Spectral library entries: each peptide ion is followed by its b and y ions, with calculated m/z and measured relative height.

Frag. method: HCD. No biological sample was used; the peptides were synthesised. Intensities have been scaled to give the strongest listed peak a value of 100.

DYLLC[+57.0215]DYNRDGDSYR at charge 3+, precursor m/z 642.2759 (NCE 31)
175.1190 22 y1
279.0975 78 b2
338.1823 3 y2
392.1816 24 b3
425.2143 31 y3
434.6990 5 y7++
491.7205 3 y8++
505.2657 7 b4
540.2413 2 y4
573.2521 29 y9++
597.2627 11 y5
630.7656 19 y10++
664.7824 1 b10++
710.7809 87 y11++
712.2897 9 y6
750.8066 2 b12++
767.3230 100 y12++
780.3232 1 b6
823.8650 65 y13++
868.3907 1 y7
875.8543 1 b14++
905.3967 1 y14++
1057.4296 1 b8
1260.5239 1 y10

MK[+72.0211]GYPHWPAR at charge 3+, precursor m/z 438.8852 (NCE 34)
172.1080 3 y3++
175.1190 51 y1
246.1561 10 y2
332.1638 12 b2
333.6772 35 y5++
343.2088 100 y3
382.2036 35 y6++
389.1853 12 b3
463.7352 2 y7++
492.2459 5 y8++
529.2881 88 y4
552.2487 13 b4
592.3040 6 y9++
649.3014 2 b5
666.3470 24 y5
763.3998 50 y6
786.3604 3 b6
926.4631 4 y7
983.4846 10 y8

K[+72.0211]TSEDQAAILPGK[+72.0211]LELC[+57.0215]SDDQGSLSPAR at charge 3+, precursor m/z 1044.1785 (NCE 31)
172.1080 10 y3++
175.1190 30 y1
246.1561 7 y2
272.1661 6 y5++
302.1711 7 b2
343.2088 100 y3
408.2221 2 y8++
430.2408 50 y4
452.2064 1 b8++
508.7484 3 b9++
543.3250 17 y5
630.3569 7 y6
633.2726 2 b5
687.3784 23 y7
742.3856 1 b13++
761.3312 1 b6
832.3683 7 b7
903.4054 9 b8
930.4639 6 y9
1016.4895 31 b9
1101.0358 1 b19++
1129.5735 15 b10
1132.5229 22 y11
1150.0835 6 y21++
1185.6022 6 y22++
1226.6263 1 b11
1283.6478 3 b12

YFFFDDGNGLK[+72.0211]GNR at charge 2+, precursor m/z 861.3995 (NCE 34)
175.1190 100 y1
311.1390 36 b2
346.1833 20 y3
458.2074 15 b3
546.2994 9 y4
716.4050 16 y6
887.4694 33 y8
1002.4963 11 y9
1117.5232 32 y10
1264.5917 27 y11
1411.6600 22 y12

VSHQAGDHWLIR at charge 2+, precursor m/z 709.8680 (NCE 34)
175.1190 24 y1
187.1077 2 b2
288.2030 8 y2
324.1666 31 b3
401.2871 9 y3
448.7405 1 y7++
452.2252 17 b4
509.7281 1 b9++
523.2623 8 b5
548.2883 7 y9++
580.2838 3 b6
587.3664 10 y4
616.8178 54 y10++
660.3338 23 y11++
695.3107 7 b7
724.4253 69 y5
832.3696 6 b8
839.4523 8 y6
896.4737 47 y7
967.5108 100 y8
1018.4490 3 b9
1095.5695 70 y9
1131.5330 4 b10
1232.6283 6 y10
1244.6171 3 b11

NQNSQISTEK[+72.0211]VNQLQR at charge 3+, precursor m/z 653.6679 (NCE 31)
175.1190 65 y1
243.1088 47 b2
303.1775 29 y2
329.6852 1 y5++
357.1517 9 b3
416.2616 42 y3
444.1837 18 b4
479.2774 3 y7++
544.3202 24 y4
572.2423 23 b5
651.3203 1 b11++
658.3631 100 y5
685.3264 22 b6
757.4315 75 y6
772.3584 8 b7
772.3710 8 b13++
828.9130 1 b14++
892.9423 2 b15++
957.5476 34 y7
1002.4487 9 b9
1086.5902 18 y8
1187.6378 7 y9
1274.6699 8 y10
1387.7540 2 y11